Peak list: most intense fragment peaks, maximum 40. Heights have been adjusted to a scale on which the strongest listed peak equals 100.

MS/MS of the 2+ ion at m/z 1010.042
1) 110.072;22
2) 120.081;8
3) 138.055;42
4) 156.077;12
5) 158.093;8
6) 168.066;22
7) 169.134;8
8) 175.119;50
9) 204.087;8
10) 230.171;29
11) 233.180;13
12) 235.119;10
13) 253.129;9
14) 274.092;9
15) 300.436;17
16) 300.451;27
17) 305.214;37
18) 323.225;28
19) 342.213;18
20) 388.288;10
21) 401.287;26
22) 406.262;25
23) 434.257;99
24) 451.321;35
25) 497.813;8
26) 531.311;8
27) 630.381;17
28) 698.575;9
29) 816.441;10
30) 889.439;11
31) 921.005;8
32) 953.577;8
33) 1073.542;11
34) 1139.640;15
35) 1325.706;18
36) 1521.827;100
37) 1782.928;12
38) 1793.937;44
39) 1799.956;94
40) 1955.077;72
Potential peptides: {"[TMTpro]-EPVGEGEALLGM[Oxidation]DLLR": 0.90}
Calculated monoisotopic mass: 2018.0679 Da | Bond coverage: 7 of 15 | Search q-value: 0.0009 | Protein match: Secernin-2 (SCRN2, Q96FV2) | Protein's organism: Homo sapiens | Neutral mass: 2018.069 Da
Peaks accounted for: 158.093 is y1-NH3; 175.119 is y1; 305.214 is whole tag; 401.287 is y3; 406.262 is a1; 434.257 is b1; 531.311 is b2; 630.381 is b3; 816.441 is b5; 953.577 is y9-CH4SO; 1073.542 is b8; 1139.640 is y11-CH4SO; 1325.706 is y13-CH4SO; 1521.827 is y15-CH4SO

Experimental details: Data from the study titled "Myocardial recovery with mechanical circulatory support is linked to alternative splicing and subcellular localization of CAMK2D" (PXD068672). Taxonomy: Homo sapiens. Conditions of this sample: material: left ventricular myocardium. Proteolytic enzyme: trypsin. The experiment used Q Exactive HF-X as its mass spectrometer. Where isotope peaks gave a fragment's charge, it was converted to its singly charged m/z.